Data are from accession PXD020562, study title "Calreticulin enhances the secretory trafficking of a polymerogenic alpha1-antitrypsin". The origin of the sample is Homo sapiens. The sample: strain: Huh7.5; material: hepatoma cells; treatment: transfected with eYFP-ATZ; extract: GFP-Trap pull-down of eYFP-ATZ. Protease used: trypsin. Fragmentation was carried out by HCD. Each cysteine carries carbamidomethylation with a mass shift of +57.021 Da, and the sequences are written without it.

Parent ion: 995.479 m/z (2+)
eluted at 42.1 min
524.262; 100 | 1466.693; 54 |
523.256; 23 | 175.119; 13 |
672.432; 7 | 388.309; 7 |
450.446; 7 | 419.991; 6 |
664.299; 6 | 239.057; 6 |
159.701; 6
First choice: RPDTTRLYDFNSYWR (60%)
Precursor neutral mass: 1988.943 Da
Peak annotations:
175.119 → y1
524.262 → y3
1466.693 → b12